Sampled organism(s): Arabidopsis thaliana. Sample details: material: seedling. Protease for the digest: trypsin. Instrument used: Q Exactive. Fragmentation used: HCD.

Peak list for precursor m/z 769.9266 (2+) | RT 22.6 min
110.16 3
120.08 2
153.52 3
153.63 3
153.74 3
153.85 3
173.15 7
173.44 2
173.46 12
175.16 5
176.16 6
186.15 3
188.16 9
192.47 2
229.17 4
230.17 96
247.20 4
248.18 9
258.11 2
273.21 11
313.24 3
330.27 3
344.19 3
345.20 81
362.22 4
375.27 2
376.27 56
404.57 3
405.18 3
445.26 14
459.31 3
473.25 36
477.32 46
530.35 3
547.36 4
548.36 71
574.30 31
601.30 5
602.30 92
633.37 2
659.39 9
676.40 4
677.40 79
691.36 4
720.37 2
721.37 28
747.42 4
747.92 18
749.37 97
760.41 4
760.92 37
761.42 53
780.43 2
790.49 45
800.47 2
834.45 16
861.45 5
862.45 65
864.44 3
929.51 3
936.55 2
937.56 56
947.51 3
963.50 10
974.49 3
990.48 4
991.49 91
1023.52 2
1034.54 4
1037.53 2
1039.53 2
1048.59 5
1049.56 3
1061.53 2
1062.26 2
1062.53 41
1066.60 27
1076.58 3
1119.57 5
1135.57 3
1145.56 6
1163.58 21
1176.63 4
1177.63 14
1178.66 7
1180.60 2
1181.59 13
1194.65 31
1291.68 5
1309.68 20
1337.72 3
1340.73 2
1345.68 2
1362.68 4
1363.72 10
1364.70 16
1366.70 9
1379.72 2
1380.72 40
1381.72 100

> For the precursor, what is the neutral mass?
Subtract 1.00728 from the m/z and multiply the result by 2: 1537.839 Da.

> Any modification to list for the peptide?
Yes. On the peptide: a TMT 6/10/11-plex tag on the N-terminus and a TMT 6/10/11-plex tag on K9.

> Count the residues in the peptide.
Its length is 9 residues.

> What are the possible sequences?
(tmt)-DQEFIEATK(tmt)
Probability correct: 99%

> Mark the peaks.
376.27 → y1
477.32 → y2
548.36 → y3
677.40 → y4
790.49 → y5
937.56 → y6
1066.60 → y7
1194.65 → y8
345.20 → b1
473.25 → b2
602.30 → b3
749.37 → b4
862.45 → b5
991.49 → b6
1062.53 → b7
1163.58 → b8
459.31 → y2-H2O
530.35 → y3-H2O
659.39 → y4-H2O
1048.59 → y7-H2O
1049.56 → y7-NH3
1177.63 → y8-NH3
1145.56 → b8-H2O
445.26 → a2
574.30 → a3
721.37 → a4
834.45 → a5
963.50 → a6
1034.54 → a7
760.92 → prec-H2O²⁺
761.42 → prec-NH3²⁺
258.11 → internal-QE
405.18 → internal-QEF
120.08 → F immonium
230.17 → tag ion

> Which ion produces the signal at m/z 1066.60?
It is y7 at m/z 1066.60: the last 7 residues (EFIEATK), charge 1+.

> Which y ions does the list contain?
y1, y2, y3, y4, y5, y6, y7 and y8.